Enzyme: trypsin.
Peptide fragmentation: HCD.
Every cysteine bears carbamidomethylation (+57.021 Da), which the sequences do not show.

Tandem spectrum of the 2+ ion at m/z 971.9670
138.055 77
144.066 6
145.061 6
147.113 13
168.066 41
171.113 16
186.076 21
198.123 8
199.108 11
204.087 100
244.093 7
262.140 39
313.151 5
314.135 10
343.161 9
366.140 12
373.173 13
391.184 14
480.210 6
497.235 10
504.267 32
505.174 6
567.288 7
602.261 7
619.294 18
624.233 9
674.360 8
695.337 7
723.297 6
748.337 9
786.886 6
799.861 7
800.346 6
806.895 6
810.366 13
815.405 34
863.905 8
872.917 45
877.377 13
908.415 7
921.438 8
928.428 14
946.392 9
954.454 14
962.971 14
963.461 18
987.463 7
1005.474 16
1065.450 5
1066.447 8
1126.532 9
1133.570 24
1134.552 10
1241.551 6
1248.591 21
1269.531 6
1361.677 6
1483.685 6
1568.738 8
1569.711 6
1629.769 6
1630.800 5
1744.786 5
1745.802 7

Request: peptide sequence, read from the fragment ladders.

A neutral mass of 1941.919 Da follows from the precursor at m/z 971.9670 with charge 2+.

y ladder as read from the C-terminus, with water plus a proton (19.018) as the base:
y1 147.113: +128.095 = K
y2 262.140: +115.027 = D
y3 391.184: +129.044 = E
y4 504.267: +113.083 = L/I
y5 619.294: +115.027 = D
y6 748.337: +129.043 = E
y7 877.377: +129.040 = E
y8 1005.474: +128.097 = K
y9 1133.570: +128.096 = K
y10 1248.591: +115.021 = D
y11 1361.677: +113.086 = L/I
Taking the last y ion from MH+ leaves 581.25 = a gap (residues unknown)

b series, read from the N-terminus, beginning at a proton (1.007):
b2 199.108: +198.101 = maybe P + T; order not shown
b3 314.135: +115.027 = a gap consistent with D
b? 695.337: +381.202 = a gap (residues unknown)
b? 810.366: +115.029 = D

Across the two ladders, b 314.135 to the complement of y 1361.677: 268.12 = a gap (residues unknown)

Result: <198.101><115.027><268.12>LDKKEEDLEDK, incomplete where a mass is shown. Any L could be I.

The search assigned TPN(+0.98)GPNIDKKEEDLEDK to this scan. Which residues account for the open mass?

198.101: TP, 198.100 by calculation
115.027: N(+0.98), 115.027 by calculation
268.12: GPN, 268.117 by calculation
Whole peptide: calculated 1941.917 Da, measured 1941.919.

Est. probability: 0.99
Ions assigned: [(147.11, "y1+"), (171.11, "a2+"), (199.11, "b2+"), (262.14, "y2+"), (314.14, "b3+"), (343.16, "int. NID"), (373.17, "y3-H2O+"), (391.18, "y3+"), (504.27, "y4+"), (567.29, "y9++"), (619.29, "y5+"), (695.34, "b7+"), (748.34, "y6+"), (786.89, "y13++"), (806.90, "y14-NH3++"), (810.37, "b8+"), (815.41, "y14++"), (863.91, "y15-H2O++"), (872.92, "y15++"), (877.38, "y7+"), (921.44, "y16++"), (963.46, "p-NH3++"), (987.46, "y8-H2O+"), (1005.47, "y8+"), (1133.57, "y9+"), (1248.59, "y10+"), (1361.68, "y11+")]